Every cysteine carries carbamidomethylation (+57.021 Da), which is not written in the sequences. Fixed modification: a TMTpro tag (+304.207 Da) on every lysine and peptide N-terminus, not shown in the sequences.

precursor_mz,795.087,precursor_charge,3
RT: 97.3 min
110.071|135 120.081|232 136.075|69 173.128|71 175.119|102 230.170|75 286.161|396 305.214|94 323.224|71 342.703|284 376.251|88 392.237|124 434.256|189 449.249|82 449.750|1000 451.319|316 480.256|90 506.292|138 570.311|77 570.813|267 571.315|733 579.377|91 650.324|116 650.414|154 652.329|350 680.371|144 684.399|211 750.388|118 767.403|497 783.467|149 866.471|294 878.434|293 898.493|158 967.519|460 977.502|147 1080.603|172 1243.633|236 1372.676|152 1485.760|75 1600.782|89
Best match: EHIVDLEM[+31.9898]LTVSSIGTFR
Probability correct: 90%
Also possible: none in contention
Formula: C98[13C]7H172N24[15N]2O34S | Theoretical neutral mass: 2382.2426 Da | Explained intensity: 79% | Protein: EGF-containing fibulin-like extracellular matrix protein 1 (EFEMP1, Q12805) | Observed mass: 2382.239 Da
Peak labels:
110.071|135[immonium H] 120.081|232[immonium F] 136.075|69[?] 173.128|71[?] 175.119|102[y1] 230.170|75[?] 286.161|396[b2^2] 305.214|94[cleaved tag] 323.224|71[?] 342.703|284[b3^2] 376.251|88[?] 392.237|124[b4^2] 434.256|189[b1] 449.249|82[?] 449.750|1000[b5^2] 451.319|316[?] 480.256|90[y4] 506.292|138[b6^2] 570.311|77[?] 570.813|267[b7^2] 571.315|733[b2] 579.377|91[?] 650.324|116[?] 650.414|154[?] 652.329|350[b8^2] 680.371|144[y6] 684.399|211[b3] 750.388|118[?] 767.403|497[y7] 783.467|149[b4] 866.471|294[y8] 878.434|293[?] 898.493|158[b5] 967.519|460[y9] 977.502|147[?] 1080.603|172[y10] 1243.633|236[y11] 1372.676|152[y12] 1485.760|75[y13] 1600.782|89[y14]

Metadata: The origin of the sample is Homo sapiens. Digestion of the proteins employed trypsin. Setup: Orbitrap Exploris 480, HCD.